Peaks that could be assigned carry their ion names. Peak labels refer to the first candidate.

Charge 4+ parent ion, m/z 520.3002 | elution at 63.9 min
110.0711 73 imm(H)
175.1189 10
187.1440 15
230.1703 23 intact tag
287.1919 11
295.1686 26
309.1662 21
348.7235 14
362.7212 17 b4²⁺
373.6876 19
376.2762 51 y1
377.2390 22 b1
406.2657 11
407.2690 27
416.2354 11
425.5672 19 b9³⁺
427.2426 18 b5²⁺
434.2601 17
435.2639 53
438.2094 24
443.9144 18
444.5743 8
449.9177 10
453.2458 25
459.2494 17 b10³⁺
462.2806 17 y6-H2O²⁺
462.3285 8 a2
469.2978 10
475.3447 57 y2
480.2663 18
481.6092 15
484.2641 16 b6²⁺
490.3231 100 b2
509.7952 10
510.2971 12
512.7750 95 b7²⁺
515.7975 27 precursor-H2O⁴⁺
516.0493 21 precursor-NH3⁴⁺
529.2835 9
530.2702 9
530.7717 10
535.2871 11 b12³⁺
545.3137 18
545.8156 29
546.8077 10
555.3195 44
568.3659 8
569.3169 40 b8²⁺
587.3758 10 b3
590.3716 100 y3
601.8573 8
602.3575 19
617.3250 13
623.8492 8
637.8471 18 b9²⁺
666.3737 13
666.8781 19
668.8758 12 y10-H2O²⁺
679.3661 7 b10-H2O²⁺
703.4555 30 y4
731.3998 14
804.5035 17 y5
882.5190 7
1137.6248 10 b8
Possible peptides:
1) [TMT6plex]-FIPHENGIHTIDVK[TMT6plex] (prob. 0.99)
Modified residues: a TMT 6/10/11-plex tag on the N-terminus and a TMT 6/10/11-plex tag on K14 | Calculated mass: 2077.1726 Da | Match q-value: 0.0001 | Species: Felis catus | Residues the ladder does not order: none

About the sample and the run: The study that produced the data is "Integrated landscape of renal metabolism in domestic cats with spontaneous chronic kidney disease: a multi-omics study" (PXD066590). The sample is from Felis catus. Sample conditions: material: kidney medulla. Digestion was done with trypsin. Instrument | Orbitrap Fusion Lumos.